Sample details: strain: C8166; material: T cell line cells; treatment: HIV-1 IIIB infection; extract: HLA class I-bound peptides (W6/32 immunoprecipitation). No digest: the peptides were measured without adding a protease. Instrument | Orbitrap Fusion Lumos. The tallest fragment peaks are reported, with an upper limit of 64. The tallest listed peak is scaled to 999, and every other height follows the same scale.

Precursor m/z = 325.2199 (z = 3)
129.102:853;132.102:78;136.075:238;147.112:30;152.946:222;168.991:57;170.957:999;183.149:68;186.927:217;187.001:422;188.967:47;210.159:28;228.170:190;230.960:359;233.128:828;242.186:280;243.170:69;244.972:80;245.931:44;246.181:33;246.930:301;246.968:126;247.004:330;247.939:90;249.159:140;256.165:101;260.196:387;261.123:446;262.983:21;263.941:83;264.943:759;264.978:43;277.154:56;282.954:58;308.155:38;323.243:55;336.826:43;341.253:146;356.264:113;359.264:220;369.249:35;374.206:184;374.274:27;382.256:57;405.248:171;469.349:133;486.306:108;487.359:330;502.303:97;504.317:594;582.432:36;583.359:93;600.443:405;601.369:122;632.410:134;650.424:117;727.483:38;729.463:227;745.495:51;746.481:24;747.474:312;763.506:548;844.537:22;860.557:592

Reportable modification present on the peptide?
No, nothing to report.

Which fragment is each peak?
132.10 = y1, 136.08 = Imm-Y, 183.15 = a2, 242.19 = y2-H2O, 243.17 = y2-NH3, 260.20 = y2, 341.25 = y3-H2O, 356.26 = internal-KVK, 359.26 = y3, 374.21 = b3, 382.26 = y6++, 405.25 = internal-YLK, 469.35 = y4-H2O, 487.36 = y4, 502.30 = internal-PYLK, 504.32 = internal-YLKV, 600.44 = y5, 601.37 = internal-PYLKV, 729.46 = internal-PYLKVK, 746.48 = y6-NH3, 763.51 = y6, 860.56 = y7

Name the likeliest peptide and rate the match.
{"LPYLKVKL": "85%", "LPYLKVLK": "10%"}
The fragments do not clearly separate these candidates.

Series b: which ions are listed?
b3.